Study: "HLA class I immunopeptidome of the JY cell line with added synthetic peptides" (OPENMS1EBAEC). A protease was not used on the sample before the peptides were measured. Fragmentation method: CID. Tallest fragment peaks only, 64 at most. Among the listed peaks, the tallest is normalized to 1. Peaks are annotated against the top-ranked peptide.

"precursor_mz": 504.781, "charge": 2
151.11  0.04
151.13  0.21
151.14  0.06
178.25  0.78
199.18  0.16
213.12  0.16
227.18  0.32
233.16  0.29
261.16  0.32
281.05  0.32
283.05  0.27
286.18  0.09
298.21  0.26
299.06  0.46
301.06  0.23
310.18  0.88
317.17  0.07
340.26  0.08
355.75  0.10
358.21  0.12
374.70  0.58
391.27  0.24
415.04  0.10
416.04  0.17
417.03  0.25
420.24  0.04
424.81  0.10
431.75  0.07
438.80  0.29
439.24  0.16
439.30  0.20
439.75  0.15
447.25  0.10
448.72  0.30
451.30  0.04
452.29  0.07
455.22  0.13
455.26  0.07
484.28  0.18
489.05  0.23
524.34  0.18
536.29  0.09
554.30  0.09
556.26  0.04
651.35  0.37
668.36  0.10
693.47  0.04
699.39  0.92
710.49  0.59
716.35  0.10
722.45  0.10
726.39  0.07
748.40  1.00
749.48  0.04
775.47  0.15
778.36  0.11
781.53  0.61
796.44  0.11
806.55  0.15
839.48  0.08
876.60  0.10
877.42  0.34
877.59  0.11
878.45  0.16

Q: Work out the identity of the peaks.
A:
- y2, 213.12
- y3, 310.18
- y5, 554.30
- y6, 651.35
- y7, 748.40
- b2, 261.16
- b3, 358.21
- b4, 455.26
- b6, 699.39
- b7, 796.44
- a2, 233.16
- int. PPPFP, 536.29

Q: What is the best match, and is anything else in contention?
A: FLPPPFPPP
Assignment confidence: 0.99

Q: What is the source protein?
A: RNA-binding protein EWS (EWSR1, Q01844), residues 551 to 559.